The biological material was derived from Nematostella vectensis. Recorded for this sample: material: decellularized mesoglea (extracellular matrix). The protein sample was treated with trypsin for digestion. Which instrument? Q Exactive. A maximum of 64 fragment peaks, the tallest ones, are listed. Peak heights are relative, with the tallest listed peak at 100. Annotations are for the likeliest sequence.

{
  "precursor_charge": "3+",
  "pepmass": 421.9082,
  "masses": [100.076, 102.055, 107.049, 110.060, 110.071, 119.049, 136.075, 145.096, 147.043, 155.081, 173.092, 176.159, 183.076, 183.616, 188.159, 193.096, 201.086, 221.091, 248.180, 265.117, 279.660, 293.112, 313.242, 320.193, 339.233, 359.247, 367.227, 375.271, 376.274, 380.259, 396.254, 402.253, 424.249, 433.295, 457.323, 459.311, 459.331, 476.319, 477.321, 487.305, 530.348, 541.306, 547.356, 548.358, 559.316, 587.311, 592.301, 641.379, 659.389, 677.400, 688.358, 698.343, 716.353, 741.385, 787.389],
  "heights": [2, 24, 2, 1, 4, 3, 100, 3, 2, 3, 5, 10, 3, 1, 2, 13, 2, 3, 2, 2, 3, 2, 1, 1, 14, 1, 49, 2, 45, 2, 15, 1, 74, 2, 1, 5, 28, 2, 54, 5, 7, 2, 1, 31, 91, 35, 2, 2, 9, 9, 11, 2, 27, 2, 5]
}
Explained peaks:
y1+: 376.27
y2+: 477.32
y3+: 548.36
y4+: 677.40
b1+: 367.23
b2+: 424.25
b3+: 587.31
b4+: 716.35
b5+: 787.39
y1-NH3+: 359.25
y2-H2O+: 459.31
y3-H2O+: 530.35
y4-H2O+: 659.39
b4-H2O+: 698.34
a1+: 339.23
a2+: 396.25
a3+: 559.32
a4+: 688.36
AT-CO internal: 145.10
AT-H2O internal: 155.08
AT internal: 173.09
EA-H2O internal: 183.08
GY-CO internal: 193.10
EA internal: 201.09
GY internal: 221.09
YE-CO internal: 265.12
YE internal: 293.11
imm(E): 102.06
imm(H): 110.07
imm(Y): 136.08
What it could be:
1) (+229.16)-HGYEATK(+229.16), probability 99%
Molecular formula: C51[13C]8H92N12[15N]2O16; Bonds covered: 6 of 6; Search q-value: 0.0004; From protein: Cadherin domain-containing protein (NEMVEDRAFT_v1g207897, A7S788); Residues: 890-896; Measured neutral mass: 1262.703 Da; Order not shown by the fragments: none